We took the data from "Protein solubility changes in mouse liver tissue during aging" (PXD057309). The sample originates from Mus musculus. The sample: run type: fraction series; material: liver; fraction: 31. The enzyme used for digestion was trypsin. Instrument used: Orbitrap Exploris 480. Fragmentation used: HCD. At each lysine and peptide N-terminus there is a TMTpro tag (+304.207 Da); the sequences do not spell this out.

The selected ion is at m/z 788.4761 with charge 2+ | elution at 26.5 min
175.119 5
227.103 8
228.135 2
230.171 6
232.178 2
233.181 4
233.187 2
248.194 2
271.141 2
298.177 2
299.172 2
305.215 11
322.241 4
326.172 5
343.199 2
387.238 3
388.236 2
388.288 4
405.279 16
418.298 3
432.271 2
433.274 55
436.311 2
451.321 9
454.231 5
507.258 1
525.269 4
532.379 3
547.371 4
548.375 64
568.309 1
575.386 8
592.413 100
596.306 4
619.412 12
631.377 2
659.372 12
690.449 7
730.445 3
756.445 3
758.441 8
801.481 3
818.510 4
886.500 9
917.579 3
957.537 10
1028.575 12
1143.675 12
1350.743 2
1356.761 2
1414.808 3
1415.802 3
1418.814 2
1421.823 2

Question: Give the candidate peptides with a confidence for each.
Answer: QPEVQAAPK 99%

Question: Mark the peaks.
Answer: 227.103 is int PE | 228.135 is int VQ | 271.141 is int QAA | 299.172 is int VQA | 305.215 is intact tag | 326.172 is int PEV | 405.279 is a1 | 433.274 is b1 | 451.321 is y1 | 454.231 is int PEVQ | 525.269 is int PEVQA | 548.375 is y2 | 596.306 is int PEVQAA | 619.412 is y3 | 631.377 is a3 | 659.372 is b3 | 690.449 is y4 | 730.445 is a4 | 758.441 is b4 | 801.481 is y5-NH3 | 818.510 is y5 | 886.500 is b5 | 917.579 is y6 | 957.537 is b6 | 1028.575 is b7 | 1143.675 is y8

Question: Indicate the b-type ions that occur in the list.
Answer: b1, b3, b4, b5, b6 and b7.

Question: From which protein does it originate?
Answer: Coiled-coil domain-containing protein 137 (Ccdc137, Q8R0K4), residues 147 to 155.

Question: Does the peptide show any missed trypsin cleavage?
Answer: Zero missed sites.